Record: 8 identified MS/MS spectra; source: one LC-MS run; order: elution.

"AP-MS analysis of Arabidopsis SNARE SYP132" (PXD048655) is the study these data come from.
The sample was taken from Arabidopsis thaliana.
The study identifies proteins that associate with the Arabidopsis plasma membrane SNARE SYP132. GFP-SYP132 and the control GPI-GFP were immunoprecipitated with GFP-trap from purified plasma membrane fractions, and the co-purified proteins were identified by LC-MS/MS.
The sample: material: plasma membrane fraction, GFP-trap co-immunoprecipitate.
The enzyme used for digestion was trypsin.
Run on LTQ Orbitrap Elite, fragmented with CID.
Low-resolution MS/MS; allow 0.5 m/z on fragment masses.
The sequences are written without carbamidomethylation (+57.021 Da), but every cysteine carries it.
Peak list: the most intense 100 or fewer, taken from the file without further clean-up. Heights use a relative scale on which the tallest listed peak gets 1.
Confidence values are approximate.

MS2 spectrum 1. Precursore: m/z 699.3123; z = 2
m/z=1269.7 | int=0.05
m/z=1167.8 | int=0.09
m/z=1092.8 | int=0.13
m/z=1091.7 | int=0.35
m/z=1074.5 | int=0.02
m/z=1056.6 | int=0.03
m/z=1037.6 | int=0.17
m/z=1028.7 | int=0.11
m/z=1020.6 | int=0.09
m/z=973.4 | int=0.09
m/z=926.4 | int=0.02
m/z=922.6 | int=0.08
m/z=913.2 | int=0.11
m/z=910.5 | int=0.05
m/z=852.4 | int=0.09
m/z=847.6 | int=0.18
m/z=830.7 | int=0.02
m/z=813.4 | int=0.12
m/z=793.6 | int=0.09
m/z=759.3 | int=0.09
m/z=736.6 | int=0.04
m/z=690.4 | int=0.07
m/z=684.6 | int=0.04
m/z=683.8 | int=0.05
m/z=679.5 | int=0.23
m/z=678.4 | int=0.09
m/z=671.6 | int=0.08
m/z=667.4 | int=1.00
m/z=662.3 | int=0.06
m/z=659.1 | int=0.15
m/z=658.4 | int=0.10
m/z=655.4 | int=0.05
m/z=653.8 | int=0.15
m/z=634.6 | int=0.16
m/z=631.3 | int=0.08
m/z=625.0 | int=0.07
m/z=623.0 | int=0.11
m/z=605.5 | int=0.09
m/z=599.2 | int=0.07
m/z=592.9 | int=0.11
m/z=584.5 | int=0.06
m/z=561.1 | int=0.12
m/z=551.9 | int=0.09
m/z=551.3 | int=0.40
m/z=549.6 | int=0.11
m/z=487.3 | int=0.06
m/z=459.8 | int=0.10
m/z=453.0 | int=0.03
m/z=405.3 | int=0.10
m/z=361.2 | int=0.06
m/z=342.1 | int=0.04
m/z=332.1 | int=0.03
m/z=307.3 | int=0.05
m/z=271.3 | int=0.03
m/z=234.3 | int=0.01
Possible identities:
1. VNFDENKPM[Oxidation]CK (99%)
Formula: C58H92N16O20S2
Order not fixed by the main ion series: V1-N2, P8-M9, C10-K11
Assigned peaks: 307.3 is y2, 551.3 is y4, 679.5 is y5, 793.6 is y6, 922.6 is y7, 1037.6 is y8, 592.9 is y9²⁺, 361.2 is b3, 605.5 is b5, 847.6 is b7, 1091.7 is b9, 453.0 is y7-H2O²⁺, 1020.6 is y8-NH3, 1074.5 is b9-NH3, 1092.8 is b9 isotope

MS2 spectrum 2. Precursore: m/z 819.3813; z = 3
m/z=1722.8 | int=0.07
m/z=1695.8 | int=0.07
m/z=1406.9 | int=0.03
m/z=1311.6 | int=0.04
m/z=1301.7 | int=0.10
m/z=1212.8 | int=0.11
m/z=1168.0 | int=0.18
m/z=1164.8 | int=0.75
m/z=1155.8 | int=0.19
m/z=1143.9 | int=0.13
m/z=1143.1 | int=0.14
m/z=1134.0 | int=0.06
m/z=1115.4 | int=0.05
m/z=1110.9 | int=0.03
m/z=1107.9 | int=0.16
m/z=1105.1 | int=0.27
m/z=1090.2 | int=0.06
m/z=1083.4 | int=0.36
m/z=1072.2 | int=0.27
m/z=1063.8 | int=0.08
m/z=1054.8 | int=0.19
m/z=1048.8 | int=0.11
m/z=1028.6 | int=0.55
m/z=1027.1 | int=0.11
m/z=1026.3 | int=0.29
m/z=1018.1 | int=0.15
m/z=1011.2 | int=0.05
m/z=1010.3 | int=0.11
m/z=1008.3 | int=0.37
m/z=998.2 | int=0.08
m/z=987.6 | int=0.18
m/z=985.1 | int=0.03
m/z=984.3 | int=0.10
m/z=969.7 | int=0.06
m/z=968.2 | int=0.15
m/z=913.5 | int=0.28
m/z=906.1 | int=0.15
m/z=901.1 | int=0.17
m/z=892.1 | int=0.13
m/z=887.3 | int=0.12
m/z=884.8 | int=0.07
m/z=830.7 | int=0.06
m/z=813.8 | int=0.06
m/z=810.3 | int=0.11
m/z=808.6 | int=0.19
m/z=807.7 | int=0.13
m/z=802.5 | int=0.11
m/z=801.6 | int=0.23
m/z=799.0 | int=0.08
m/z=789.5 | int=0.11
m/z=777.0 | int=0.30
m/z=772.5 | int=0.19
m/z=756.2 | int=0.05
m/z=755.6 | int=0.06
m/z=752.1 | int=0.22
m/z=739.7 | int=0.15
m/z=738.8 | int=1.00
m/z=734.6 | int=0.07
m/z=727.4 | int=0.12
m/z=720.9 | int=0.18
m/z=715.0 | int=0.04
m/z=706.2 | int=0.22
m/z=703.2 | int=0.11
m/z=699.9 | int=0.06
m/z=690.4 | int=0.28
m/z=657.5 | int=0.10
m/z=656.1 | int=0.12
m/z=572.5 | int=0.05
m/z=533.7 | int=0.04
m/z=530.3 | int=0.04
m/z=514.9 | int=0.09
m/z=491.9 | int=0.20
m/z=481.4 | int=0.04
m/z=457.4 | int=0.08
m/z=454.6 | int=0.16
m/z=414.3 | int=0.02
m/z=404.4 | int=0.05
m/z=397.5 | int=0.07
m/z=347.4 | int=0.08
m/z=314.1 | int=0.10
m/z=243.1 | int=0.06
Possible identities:
1. LEAQGGKEGKEWDDGAEHDGVTK (99%)
Formula: C103H158N30O40
Order not fixed by the main ion series: L1-E2, G5-K7, E8-W12, G15-E17
Assigned peaks: 347.4 is y3, 404.4 is y4, 913.5 is y9, 457.4 is y9²⁺, 1028.6 is y10, 514.9 is y10²⁺, 572.5 is y11²⁺, 887.3 is y16²⁺, 1008.3 is y19²⁺, 1072.2 is y20²⁺, 1107.9 is y21²⁺, 738.8 is y21³⁺, 243.1 is b2, 314.1 is b3, 657.5 is b12²⁺, 772.5 is b14²⁺, 901.1 is b17²⁺, 969.7 is b18²⁺, 1105.1 is b21²⁺, 1155.8 is b22²⁺, 1311.6 is y12-H2O, 720.9 is y13-H2O²⁺, 892.1 is b17-H2O²⁺, 1018.1 is b19-H2O²⁺

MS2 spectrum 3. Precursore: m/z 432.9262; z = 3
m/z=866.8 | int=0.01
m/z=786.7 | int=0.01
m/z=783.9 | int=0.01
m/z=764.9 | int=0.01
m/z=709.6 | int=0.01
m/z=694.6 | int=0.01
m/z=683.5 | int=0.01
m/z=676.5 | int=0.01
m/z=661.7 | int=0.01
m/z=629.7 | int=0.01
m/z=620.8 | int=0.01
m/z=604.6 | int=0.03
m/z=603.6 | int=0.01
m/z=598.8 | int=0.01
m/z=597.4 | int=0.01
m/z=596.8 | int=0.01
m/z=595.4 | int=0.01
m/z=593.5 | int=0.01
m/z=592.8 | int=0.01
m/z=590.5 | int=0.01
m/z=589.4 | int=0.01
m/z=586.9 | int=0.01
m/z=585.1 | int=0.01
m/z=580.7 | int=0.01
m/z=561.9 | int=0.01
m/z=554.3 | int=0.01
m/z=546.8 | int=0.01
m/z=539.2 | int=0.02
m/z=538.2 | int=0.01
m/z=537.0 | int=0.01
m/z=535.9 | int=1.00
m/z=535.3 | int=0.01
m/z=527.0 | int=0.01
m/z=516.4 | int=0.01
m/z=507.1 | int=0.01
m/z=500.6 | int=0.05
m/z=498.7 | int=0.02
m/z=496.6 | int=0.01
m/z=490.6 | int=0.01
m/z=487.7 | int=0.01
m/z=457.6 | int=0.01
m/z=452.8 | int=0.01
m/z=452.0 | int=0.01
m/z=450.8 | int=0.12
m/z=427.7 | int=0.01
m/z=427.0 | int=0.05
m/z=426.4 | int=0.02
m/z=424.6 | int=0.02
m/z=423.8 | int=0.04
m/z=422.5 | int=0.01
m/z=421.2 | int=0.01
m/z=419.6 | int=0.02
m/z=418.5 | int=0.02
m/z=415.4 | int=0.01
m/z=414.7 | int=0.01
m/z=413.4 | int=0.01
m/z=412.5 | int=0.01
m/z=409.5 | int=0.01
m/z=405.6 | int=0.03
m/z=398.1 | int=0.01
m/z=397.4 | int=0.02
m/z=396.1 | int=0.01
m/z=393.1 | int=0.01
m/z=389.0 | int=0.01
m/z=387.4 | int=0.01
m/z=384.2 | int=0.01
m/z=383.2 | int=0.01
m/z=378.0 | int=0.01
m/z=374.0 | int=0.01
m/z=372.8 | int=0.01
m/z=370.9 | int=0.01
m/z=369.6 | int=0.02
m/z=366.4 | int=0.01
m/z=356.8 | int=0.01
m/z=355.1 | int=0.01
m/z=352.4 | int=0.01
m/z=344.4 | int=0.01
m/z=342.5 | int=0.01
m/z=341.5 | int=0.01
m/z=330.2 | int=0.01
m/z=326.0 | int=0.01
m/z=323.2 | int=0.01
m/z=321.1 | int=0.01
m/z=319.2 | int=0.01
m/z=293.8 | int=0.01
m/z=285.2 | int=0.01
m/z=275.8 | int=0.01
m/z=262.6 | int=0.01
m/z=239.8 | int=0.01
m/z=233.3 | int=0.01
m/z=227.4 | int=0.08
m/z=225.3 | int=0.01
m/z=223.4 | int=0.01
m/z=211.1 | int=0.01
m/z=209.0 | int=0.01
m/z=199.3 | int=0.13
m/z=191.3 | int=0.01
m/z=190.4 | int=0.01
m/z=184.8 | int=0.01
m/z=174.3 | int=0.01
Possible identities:
1. LIAVGVGTPDKAR (90%)
Formula: C57H101N17O17
Order not fixed by the main ion series: G5-R13
Assigned peaks: 450.8 is y9²⁺, 500.6 is y10²⁺, 535.9 is y11²⁺, 227.4 is b2, 199.3 is a2 or b4²⁺, 427.0 is precursor-H2O³⁺

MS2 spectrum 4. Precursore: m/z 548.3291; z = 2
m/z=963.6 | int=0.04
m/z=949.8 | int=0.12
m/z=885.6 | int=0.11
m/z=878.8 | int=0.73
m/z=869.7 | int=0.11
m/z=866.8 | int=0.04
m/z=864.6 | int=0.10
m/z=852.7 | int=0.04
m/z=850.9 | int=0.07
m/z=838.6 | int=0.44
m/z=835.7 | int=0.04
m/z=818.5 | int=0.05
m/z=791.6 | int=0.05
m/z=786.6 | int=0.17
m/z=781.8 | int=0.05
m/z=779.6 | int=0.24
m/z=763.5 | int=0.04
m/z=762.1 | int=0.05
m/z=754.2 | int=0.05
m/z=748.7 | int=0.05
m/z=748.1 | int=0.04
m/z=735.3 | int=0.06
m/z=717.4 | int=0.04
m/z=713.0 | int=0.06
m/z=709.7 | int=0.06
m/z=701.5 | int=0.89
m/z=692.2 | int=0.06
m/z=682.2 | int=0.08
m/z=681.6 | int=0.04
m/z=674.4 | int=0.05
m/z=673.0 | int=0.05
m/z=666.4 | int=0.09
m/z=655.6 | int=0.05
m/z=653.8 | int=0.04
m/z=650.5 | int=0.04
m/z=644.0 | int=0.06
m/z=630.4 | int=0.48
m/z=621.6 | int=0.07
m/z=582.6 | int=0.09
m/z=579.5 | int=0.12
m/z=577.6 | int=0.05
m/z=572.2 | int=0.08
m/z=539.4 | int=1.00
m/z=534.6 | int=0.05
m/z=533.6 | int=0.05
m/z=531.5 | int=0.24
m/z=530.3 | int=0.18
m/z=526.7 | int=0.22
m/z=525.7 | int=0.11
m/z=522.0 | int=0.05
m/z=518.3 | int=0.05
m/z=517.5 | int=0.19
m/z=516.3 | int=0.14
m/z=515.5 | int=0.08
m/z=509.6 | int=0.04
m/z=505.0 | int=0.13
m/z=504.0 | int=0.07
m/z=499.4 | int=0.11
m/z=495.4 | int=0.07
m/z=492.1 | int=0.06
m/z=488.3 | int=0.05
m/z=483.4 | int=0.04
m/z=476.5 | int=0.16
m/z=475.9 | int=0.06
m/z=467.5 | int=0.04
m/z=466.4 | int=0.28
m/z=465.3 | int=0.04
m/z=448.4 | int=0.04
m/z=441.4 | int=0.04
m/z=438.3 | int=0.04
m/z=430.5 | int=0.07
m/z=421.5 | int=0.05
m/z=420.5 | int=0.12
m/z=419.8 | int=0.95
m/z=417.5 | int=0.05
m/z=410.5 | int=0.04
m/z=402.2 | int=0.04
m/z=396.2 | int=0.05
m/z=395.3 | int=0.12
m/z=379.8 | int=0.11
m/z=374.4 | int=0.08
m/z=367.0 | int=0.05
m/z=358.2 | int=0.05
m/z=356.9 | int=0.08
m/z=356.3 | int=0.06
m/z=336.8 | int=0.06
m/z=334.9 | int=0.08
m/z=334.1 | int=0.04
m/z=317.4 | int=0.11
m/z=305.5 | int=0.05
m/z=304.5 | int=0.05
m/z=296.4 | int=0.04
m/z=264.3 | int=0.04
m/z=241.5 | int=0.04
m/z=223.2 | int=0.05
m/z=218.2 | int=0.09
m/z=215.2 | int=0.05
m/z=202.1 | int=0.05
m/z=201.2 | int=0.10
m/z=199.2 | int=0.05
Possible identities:
1. SGLHALSIVAK (99%)
Formula: C49H86N14O14
Order not fixed by the main ion series: none
Assigned peaks: 218.2 is y2, 317.4 is y3, 430.5 is y4, 517.5 is y5, 630.4 is y6, 701.5 is y7, 838.6 is y8, 419.8 is y8²⁺, 476.5 is y9²⁺, 505.0 is y10²⁺, 395.3 is b4, 466.4 is b5, 579.5 is b6, 666.4 is b7, 779.6 is b8, 878.8 is b9, 949.8 is b10, 499.4 is y5-H2O, 448.4 is b5-H2O, 539.4 is precursor-H2O²⁺, 467.5 is b5 isotope

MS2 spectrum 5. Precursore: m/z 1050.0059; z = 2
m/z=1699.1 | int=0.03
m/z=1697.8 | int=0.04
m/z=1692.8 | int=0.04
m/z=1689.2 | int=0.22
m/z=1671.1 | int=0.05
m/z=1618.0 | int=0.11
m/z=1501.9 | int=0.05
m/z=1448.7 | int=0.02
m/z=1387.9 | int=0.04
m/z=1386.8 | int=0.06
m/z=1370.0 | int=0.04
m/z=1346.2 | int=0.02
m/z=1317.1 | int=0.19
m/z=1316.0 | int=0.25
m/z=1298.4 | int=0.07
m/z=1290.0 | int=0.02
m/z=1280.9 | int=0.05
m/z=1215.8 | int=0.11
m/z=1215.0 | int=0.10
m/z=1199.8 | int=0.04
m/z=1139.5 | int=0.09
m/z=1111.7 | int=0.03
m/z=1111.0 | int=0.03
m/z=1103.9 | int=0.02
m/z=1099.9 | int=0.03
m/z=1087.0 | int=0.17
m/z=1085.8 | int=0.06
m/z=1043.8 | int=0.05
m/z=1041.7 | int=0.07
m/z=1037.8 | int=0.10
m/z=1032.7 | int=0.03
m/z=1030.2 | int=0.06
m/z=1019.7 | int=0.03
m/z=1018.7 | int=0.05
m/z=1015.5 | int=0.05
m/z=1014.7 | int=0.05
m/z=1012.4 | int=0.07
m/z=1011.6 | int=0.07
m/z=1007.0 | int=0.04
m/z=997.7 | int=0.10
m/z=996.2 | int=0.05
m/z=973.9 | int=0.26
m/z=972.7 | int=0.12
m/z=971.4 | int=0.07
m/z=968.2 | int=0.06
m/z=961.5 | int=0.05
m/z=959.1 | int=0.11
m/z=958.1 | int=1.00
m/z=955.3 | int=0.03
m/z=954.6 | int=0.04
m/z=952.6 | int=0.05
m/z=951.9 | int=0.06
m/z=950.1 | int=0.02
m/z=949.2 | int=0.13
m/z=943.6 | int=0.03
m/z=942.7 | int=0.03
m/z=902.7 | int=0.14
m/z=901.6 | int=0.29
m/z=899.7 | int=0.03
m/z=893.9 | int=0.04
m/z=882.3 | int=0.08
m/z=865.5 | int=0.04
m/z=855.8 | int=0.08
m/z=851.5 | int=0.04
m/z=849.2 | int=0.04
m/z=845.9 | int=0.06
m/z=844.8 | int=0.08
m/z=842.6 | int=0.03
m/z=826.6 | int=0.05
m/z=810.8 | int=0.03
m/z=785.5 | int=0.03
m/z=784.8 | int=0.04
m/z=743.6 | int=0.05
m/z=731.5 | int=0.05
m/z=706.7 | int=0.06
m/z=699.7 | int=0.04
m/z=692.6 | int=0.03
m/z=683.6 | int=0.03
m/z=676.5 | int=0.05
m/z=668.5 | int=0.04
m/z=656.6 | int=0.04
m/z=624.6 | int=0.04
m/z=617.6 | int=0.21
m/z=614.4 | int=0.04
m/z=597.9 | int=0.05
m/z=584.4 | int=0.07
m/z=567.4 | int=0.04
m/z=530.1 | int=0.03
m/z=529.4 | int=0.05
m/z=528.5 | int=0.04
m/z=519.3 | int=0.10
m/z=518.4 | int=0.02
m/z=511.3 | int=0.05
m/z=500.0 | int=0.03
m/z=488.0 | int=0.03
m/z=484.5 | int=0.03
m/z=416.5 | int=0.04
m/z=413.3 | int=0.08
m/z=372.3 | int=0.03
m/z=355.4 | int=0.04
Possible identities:
1. ANPEADDATEIAGNIVYHAK (99%)
Formula: C90H139N25O33
Order not fixed by the main ion series: A1-D6, G13-I15, H18-K20
Assigned peaks: 355.4 is y3, 518.4 is y4, 617.6 is y5, 901.6 is y8, 972.7 is y9, 1085.8 is y10, 1215.0 is y11, 1316.0 is y12, 1386.8 is y13, 1501.9 is y14, 1671.1 is y16-NH3, 997.7 is b10-NH3, 902.7 is y8 isotope, 1317.1 is y12 isotope, 1387.9 is y13 isotope

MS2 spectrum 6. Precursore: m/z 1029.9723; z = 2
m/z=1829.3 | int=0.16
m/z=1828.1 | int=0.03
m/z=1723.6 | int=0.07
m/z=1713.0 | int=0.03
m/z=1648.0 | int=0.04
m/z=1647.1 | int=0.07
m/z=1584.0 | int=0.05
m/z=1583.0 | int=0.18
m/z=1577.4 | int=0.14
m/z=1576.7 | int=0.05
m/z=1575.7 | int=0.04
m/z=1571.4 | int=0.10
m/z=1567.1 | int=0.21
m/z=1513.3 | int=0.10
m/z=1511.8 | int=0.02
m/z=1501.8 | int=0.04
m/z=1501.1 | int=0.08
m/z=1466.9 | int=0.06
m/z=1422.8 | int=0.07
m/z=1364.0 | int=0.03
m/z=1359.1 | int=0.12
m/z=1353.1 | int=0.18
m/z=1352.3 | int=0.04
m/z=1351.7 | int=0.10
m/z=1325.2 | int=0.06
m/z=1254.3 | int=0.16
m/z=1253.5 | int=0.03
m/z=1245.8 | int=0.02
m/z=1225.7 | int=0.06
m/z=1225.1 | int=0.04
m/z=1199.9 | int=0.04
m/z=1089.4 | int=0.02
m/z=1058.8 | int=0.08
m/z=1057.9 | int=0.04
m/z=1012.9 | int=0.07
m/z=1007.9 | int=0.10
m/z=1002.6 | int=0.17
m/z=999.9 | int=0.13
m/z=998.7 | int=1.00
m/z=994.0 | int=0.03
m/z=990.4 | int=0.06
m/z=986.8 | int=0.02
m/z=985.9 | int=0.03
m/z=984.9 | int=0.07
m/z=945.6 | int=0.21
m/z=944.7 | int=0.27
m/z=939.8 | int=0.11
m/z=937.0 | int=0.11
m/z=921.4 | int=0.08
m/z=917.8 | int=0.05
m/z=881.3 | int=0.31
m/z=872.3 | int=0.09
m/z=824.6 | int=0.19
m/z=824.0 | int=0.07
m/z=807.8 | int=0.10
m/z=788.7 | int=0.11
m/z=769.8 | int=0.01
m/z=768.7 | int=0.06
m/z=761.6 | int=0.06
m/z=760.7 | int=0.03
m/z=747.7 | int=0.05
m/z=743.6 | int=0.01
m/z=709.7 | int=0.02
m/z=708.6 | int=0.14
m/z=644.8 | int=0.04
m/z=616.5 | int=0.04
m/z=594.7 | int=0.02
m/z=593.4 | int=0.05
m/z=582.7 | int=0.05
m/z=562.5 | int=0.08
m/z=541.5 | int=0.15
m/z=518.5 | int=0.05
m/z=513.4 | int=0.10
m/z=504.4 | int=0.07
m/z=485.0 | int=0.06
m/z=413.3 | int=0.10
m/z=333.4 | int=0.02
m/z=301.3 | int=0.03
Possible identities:
1. AVELAGCDWIHVDVM[Oxidation]DGR (99%)
Formula: C87H135N25O29S2
Organism: Arabidopsis thaliana
Order not fixed by the main ion series: A1-L4, D8-W9, V14-M15, G17-R18
Assigned peaks: 593.4 is y5, 708.6 is y6, 807.8 is y7, 944.7 is y8, 1057.9 is y9, 1359.1 is y11, 1575.7 is y13, 824.0 is y14²⁺, 413.3 is b4, 541.5 is b6, 1002.6 is b9, 1351.7 is b12, 1466.9 is b13, 1713.0 is b15, 1828.1 is b16, 1225.7 is y10-H2O, 513.4 is a6, 788.7 is y13²⁺ or a8, 709.7 is y6 isotope, 945.6 is y8 isotope, 1576.7 is y13 isotope

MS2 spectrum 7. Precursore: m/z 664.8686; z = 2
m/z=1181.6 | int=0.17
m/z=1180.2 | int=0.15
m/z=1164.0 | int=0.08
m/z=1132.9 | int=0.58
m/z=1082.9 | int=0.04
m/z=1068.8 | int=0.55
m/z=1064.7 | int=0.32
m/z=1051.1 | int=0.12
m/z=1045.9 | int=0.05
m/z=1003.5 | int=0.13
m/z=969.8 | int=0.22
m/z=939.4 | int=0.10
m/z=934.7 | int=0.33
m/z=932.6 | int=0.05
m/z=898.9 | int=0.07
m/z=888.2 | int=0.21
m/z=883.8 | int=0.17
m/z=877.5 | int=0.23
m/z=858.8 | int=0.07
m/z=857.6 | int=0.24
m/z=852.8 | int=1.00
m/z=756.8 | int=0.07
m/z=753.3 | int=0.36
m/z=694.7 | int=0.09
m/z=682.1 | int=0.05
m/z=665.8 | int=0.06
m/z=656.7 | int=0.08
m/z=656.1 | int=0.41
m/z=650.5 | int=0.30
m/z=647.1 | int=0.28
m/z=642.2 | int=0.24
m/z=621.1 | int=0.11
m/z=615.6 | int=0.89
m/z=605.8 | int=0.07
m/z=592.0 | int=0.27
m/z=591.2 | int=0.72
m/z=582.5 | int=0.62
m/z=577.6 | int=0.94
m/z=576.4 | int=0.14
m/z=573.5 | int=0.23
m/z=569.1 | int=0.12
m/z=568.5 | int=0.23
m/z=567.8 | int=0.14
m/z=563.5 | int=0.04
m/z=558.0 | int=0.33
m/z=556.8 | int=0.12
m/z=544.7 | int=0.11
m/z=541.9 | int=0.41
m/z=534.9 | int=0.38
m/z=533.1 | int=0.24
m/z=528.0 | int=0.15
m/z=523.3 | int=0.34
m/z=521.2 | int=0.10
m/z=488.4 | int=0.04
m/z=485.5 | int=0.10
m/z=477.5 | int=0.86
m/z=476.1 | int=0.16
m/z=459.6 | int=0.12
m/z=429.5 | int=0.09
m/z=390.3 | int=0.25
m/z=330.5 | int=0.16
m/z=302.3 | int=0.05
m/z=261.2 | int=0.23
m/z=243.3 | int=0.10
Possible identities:
1. VPSLKDLVSELE (99%)
Formula: C59H101N13O21
Order not fixed by the main ion series: K5-L7, L11-E12
Assigned peaks: 261.2 is y2, 390.3 is y3, 477.5 is y4, 576.4 is y5, 932.6 is y8, 1045.9 is y9, 523.3 is y9²⁺, 1132.9 is y10, 615.6 is y11²⁺, 852.8 is b8, 1068.8 is b10, 243.3 is y2-H2O, 656.1 is precursor-H2O²⁺

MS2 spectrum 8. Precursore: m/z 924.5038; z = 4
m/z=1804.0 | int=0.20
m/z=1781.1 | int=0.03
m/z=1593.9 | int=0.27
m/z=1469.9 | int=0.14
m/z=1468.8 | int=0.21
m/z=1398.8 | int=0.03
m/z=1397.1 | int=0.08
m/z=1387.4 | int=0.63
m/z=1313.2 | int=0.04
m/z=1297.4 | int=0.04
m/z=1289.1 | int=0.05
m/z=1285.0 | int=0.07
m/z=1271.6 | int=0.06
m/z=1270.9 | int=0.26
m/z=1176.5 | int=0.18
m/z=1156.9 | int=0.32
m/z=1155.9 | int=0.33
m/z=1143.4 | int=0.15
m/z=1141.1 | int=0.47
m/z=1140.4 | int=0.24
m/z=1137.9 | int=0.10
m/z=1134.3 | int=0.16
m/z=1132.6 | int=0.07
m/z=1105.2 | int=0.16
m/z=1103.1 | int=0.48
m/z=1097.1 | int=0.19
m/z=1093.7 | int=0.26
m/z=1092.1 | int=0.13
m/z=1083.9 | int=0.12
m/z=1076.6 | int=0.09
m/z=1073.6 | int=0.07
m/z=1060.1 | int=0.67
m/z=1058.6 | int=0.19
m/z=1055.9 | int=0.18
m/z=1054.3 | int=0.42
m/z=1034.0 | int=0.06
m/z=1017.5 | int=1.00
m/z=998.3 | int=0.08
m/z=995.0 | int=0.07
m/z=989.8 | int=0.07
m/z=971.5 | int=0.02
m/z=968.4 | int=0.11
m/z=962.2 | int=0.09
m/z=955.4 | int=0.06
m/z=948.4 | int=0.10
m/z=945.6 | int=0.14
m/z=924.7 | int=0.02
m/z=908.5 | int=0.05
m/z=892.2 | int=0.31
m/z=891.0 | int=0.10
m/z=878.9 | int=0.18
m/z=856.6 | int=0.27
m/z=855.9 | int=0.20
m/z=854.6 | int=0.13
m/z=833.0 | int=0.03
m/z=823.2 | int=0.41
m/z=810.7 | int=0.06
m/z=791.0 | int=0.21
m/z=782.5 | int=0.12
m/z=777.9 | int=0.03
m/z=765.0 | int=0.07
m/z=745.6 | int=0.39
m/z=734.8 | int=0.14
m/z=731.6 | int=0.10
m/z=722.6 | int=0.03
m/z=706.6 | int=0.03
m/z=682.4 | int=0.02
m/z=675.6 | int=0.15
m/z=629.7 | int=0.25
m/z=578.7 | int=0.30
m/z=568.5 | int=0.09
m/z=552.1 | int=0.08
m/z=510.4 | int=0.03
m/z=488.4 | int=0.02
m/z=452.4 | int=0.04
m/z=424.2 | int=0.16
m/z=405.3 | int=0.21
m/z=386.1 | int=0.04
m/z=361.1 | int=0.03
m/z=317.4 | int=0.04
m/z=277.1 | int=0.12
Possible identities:
1. IYIEQFEPDVSKHDVDAQIALKPLIDLALSVSK (90%)
Formula: C169H272N40O52
Order not fixed by the main ion series: I1-Y2, I3-E4, Q5-D9, V10-V15, A17-Q18, A20-K22, D26-K33
Assigned peaks: 945.6 is y9, 1058.6 is y10, 1155.9 is y11, 578.7 is y11²⁺, 734.8 is y14²⁺, 791.0 is y15²⁺, 891.0 is y17²⁺, 948.4 is y18²⁺, 1060.1 is y29³⁺, 1140.4 is y31³⁺, 277.1 is b2, 568.5 is b9²⁺, 1270.9 is b22²⁺, 955.4 is b25³⁺, 1141.1 is b20-H2O²⁺